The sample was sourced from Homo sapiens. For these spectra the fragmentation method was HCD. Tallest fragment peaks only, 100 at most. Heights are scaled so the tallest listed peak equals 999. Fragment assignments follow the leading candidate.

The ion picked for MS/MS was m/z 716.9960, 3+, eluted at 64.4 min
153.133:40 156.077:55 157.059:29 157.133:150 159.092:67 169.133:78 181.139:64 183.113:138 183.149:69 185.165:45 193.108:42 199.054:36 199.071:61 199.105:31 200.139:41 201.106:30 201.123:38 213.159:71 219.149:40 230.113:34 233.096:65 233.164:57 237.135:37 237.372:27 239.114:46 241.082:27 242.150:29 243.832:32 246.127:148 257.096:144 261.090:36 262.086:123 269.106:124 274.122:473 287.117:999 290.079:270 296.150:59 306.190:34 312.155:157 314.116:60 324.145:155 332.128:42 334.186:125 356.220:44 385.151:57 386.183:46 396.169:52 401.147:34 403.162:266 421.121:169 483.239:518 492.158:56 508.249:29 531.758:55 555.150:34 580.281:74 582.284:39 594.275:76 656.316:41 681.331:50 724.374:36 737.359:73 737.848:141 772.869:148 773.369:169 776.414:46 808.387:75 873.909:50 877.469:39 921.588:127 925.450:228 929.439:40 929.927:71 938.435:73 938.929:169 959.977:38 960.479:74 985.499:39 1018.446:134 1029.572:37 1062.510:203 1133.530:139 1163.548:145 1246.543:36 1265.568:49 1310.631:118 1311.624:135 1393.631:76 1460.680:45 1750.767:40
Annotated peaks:
- y2 +HM, 287.12
- y3 +V, 386.18
- y4 +P, 483.24
- y6 +LQ, 724.37
- y8 +SN, 925.45
- y9 +H, 1062.51
- y9 2+, 531.76
- y10 +T, 1163.55
- y10 2+, 582.28
- y11 +F, 1310.63
- y12 2+ +Y, 737.36
- y13 2+ +A, 772.87
- y14 2+ +A, 808.39
- y15 2+ +M, 873.91
- y16 2+ +E, 938.44
- y17 2+ +C[Carbamidomethyl], 1018.45
- b2 +IC[Carbamidomethyl], 274.12
- b3 +E, 403.16
- y2-H2O, 269.11
- y5-NH3, 594.28
- y16-H2O 2+, 929.44
- y16-NH3 2+, 929.93
- b3-H2O, 385.15
- a2, 246.13
- int EM-CO, 233.10
- int VH, 237.14
- int TH, 239.11
- int LQ, 242.15
- int EM, 261.09
- int C[Carbamidomethyl]E-CO, 262.09
- int C[Carbamidomethyl]E, 290.08
- int EMA-H2O, 314.12
- int EMA, 332.13
- int PVH, 334.19
- int C[Carbamidomethyl]EM, 421.12
- int C[Carbamidomethyl]EMA, 492.16
- y13 2+ isotope, 773.37
- y11 isotope, 1311.62
Best match: IC[Carbamidomethyl]EMAAYFTHSNLQPVHM
Probability correct: 0.99
Modified residues: carbamidomethylation on C2
Theoretical neutral mass: 2147.9591 Da
Precursor error: +3.3 ppm
Intensity explained: 63%
Bond coverage: 14 of 17
Protein: Coatomer subunit alpha (COPA, P53621)
Precursor neutral mass: 2147.966 Da
Residues the ladder does not order: S11-N12, L13-Q14, H17-M18